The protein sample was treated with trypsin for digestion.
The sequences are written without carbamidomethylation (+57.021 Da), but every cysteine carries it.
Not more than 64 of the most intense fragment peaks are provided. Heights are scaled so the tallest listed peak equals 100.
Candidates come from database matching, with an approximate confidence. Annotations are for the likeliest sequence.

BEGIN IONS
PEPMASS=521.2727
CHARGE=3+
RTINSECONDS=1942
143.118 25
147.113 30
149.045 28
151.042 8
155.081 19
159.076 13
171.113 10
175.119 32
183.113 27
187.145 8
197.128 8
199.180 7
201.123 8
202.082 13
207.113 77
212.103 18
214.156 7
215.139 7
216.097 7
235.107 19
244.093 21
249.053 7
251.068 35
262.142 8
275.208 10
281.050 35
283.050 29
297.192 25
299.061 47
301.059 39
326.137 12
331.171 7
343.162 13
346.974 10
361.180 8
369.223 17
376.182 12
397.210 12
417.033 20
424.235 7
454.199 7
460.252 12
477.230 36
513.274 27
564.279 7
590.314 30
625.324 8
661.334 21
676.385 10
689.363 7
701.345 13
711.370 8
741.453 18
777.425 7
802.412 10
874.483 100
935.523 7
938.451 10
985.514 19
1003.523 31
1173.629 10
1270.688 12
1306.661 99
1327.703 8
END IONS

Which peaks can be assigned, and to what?
| m/z | ion |
|---|---|
| 874.48 | y(8) |
| 207.11 | a(2) |
| 1003.52 | y(9) |
| 147.11 | y(1) |
| 985.51 | y(9)-H2O |
| 235.11 | b(2) |
| 212.10 | internal GPG |
| 1270.69 | y(12) |
| 397.21 | internal PGIE |
| 275.21 | y(2) |
| 1173.63 | y(11) |
| 676.39 | y(6) |
| 1327.70 | y(13) |
| 777.43 | y(7) |
| 424.24 | y(12)(3+) |

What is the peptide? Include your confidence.
AYGPGIEPTGNMVKK
Est. probability: 0.99
Alternative assignments: nothing close